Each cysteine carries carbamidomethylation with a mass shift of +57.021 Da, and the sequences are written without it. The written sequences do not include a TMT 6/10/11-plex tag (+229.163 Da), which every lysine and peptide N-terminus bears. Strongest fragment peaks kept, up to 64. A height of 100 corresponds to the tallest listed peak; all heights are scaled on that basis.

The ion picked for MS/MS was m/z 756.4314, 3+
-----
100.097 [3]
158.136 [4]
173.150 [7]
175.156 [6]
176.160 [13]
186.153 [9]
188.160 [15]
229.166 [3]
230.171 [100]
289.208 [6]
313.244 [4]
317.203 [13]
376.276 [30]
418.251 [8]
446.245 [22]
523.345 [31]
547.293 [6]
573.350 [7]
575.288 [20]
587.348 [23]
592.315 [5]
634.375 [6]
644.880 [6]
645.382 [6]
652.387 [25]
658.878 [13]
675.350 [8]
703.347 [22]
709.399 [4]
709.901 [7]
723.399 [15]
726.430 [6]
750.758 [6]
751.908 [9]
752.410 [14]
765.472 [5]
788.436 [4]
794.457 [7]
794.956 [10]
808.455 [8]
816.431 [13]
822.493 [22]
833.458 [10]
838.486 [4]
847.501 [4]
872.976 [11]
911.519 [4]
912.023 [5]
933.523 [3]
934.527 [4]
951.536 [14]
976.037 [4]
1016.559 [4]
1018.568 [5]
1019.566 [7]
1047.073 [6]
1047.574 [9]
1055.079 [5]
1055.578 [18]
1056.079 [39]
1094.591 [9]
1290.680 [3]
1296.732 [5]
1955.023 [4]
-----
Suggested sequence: SEEQLKE[Methyl]EGIEFK, 0.90
PTMs: methylation on E7; Protein: Dihydrolipoyl dehydrogenase, mitochondrial (Dld, O08749); Species: Mus musculus; Neutral mass: 2266.272 Da; Order taken from the database: none
Fragment matches: 230.171 = tag ion, 523.345 = y(2), 376.276 = y(1), 652.387 = y(3), 587.348 = b(6) 2+, 822.493 = y(5), 446.245 = b(2), 703.347 = b(4), 575.288 = b(3), 723.399 = b(8) 2+, 752.410 = b(9) 2+ isotope, 951.536 = y(6), 658.878 = b(7) 2+, 816.431 = b(5), 317.203 = b(1), 872.976 = b(11) 2+, 751.908 = b(9) 2+, 1094.591 = y(7), 418.251 = a(2), 675.350 = a(4), 808.455 = b(10) 2+, 634.375 = y(3)-H2O, 750.758 = precursor-NH3 3+, 726.430 = y(8) 2+, 547.293 = a(3), 289.208 = a(1), 765.472 = y(4), 912.023 = y(11) 2+ isotope, 976.037 = y(12) 2+, 911.519 = y(11) 2+, 838.486 = y(10)-NH3 2+, 934.527 = y(6)-H2O isotope, 788.436 = a(5), 933.523 = y(6)-H2O

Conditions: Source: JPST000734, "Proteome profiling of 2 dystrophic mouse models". The sample was prepared from Mus musculus. Experimental condition: strain: C57BL/6 background; material: tibialis anterior muscle; health: mixed: healthy and Duchenne muscular dystrophy models; multiplexed genotypes: wild type, mdx, mdx52 (3 mice each); fraction: IEF fraction 48. Proteins were proteolysed with trypsin. Recorded with HCD fragmentation (instrument: Q Exactive).